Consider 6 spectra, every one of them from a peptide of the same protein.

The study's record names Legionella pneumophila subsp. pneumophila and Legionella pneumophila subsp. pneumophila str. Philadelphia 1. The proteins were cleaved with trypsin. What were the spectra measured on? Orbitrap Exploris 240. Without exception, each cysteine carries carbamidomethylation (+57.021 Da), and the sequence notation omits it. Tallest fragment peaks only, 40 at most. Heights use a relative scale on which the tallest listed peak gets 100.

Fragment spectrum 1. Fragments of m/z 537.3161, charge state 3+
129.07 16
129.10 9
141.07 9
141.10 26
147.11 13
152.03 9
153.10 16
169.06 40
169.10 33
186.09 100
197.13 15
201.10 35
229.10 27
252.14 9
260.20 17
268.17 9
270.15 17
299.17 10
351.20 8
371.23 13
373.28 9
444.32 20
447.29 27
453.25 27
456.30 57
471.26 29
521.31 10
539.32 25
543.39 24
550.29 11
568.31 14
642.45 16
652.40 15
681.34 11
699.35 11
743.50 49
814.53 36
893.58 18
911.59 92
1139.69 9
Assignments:
147.11 y1
260.20 y2
373.28 y3
444.32 y4
543.39 y5
642.45 y6
743.50 y7
814.53 y8
911.59 y9
456.30 y9^2
1139.69 y11
186.09 b2
299.17 b3
471.26 b5
568.31 b6
699.35 b7
129.10 y1-H2O
893.58 y9-H2O
447.29 y9-H2O^2
169.06 b2-NH3
453.25 b5-H2O
550.29 b6-H2O
681.34 b7-H2O
141.10 AP-CO internal
169.10 AP internal
201.10 PM-CO internal
229.10 PM internal
252.14 TAP-H2O internal
270.15 TAP internal
371.23 ATVV internal
539.32 PATVVA internal
Proposed sequence: GQLTAPMPATVVAILK (confidence 99%)

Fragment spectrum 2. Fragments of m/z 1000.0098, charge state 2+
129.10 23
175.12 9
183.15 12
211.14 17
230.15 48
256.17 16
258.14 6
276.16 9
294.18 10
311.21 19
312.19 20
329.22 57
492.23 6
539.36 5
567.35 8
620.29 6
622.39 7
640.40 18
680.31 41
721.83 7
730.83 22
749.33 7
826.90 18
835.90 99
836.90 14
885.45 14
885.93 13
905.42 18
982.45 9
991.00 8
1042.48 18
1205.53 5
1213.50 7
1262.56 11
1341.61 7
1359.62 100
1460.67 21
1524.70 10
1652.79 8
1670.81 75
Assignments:
276.16 y2
492.23 y4
620.29 y5
749.33 y6
905.42 y8
1042.48 y9
1205.53 y10
1262.56 y11
1359.62 y12
680.31 y12^2
1460.67 y13
730.83 y13^2
1670.81 y15
835.90 y15^2
885.45 y16^2
230.15 b2
329.22 b3
539.36 b5
640.40 b6
129.10 y1-H2O
258.14 y2-H2O
1341.61 y12-H2O
721.83 y13-H2O^2
1652.79 y15-H2O
826.90 y15-H2O^2
311.21 b3-H2O
312.19 b3-NH3
622.39 b6-H2O
991.00 prec-H2O^2
183.15 PL-CO internal
211.14 PL internal
Proposed sequence: TKVPLTPGYHGVEQSEEK (confidence 99%)

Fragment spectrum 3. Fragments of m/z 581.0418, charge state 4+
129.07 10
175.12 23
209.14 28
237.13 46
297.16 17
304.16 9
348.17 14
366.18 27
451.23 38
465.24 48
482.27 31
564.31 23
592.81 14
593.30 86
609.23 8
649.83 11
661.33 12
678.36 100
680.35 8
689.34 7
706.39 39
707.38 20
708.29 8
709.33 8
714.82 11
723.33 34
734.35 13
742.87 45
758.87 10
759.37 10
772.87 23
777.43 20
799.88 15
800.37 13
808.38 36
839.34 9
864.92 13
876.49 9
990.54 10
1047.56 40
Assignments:
175.12 y1
304.16 y2
451.23 y3
564.31 y4
678.36 y5
777.43 y6
876.49 y7
990.54 y8
1047.56 y9
592.81 y10^2
649.83 y11^2
742.87 y13^2
808.38 y14^2
864.92 y15^2
237.13 b2
366.18 b3
465.24 b4
593.30 b5
297.16 b5^2
706.39 b6
723.33 b13^2
772.87 b14^2
661.33 y5-NH3
734.35 y13-NH3^2
799.88 y14-NH3^2
348.17 b3-H2O
714.82 b13-NH3^2
209.14 a2
Proposed sequence: HVEVQIMADNHGNVVNLFER (confidence 99%)

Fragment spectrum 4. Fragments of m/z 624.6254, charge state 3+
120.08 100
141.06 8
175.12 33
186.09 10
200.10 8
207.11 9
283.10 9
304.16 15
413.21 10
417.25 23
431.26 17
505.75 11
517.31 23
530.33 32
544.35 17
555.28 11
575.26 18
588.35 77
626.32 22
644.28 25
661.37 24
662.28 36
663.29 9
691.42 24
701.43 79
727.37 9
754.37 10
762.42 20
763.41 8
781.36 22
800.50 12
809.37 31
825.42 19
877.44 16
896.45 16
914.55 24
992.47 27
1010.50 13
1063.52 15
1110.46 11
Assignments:
175.12 y1
304.16 y2
417.25 y3
530.33 y4
661.37 y5
762.42 y6
877.44 y7
992.47 y8
1063.52 y9
575.26 b5
809.37 b7
1110.46 b10
644.28 b6-H2O
120.08 imm(F)
Proposed sequence: RESMASFADDTMIIER (confidence 99%)

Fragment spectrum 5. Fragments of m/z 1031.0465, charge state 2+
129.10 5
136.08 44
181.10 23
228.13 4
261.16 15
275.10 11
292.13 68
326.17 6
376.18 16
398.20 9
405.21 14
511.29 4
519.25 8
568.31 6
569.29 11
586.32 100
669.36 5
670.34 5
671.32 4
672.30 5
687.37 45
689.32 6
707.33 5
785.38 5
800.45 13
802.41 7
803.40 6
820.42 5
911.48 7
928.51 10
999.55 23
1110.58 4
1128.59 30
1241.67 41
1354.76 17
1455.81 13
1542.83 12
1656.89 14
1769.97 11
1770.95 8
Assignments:
261.16 y2
376.18 y3
586.32 y5
687.37 y6
800.45 y7
928.51 y8
999.55 y9
1128.59 y10
1241.67 y11
1354.76 y12
1455.81 y13
1542.83 y14
1656.89 y15
1769.97 y16
292.13 b2
405.21 b3
519.25 b4
707.33 b6
820.42 b7
129.10 y1-H2O
568.31 y5-H2O
569.29 y5-NH3
669.36 y6-H2O
670.34 y6-NH3
911.48 y8-NH3
1110.58 y10-H2O
275.10 b2-NH3
689.32 b6-H2O
802.41 b7-H2O
228.13 LN internal
326.17 PID internal
136.08 imm(Y)
Proposed sequence: YQLNSTIIEAQITPIDNK (confidence 99%)

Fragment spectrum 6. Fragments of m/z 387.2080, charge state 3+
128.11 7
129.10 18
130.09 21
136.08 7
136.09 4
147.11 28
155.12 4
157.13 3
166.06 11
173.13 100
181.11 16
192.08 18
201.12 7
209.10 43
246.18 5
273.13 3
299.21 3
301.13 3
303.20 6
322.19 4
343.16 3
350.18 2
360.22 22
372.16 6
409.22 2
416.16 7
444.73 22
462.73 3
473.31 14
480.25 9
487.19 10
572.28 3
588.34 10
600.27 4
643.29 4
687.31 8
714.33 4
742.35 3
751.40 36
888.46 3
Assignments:
147.11 y1
246.18 y2
303.20 y3
360.22 y4
473.31 y5
588.34 y6
751.40 y7
888.46 y8
444.73 y8^2
480.25 y9^2
201.12 b2
409.22 b4
572.28 b5
687.31 b6
129.10 y1-H2O
130.09 y1-NH3
173.13 a2
181.11 AH-CO internal
209.10 AH internal
273.13 HY-CO internal
301.13 HY internal
322.19 LAH internal
343.16 DIGG internal
372.16 AHY internal
416.16 HYD internal
487.19 AHYD internal
136.08 imm(Y)
Proposed sequence: SLAHYDIGGVK (confidence 99%)

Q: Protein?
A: Biotin carboxylase (lpg1829, Q5ZUG9, Legionella pneumophila).

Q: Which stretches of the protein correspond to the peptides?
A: TKVPLTPGYHGVEQSEEK (149-166), RESMASFADDTMIIER (209-224), HVEVQIMADNHGNVVNLFER (231-250), SLAHYDIGGVK (429-439), YQLNSTIIEAQITPIDNK (518-535), GQLTAPMPATVVAILK (605-620).

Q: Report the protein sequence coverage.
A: 99 of its 677 residues (15%).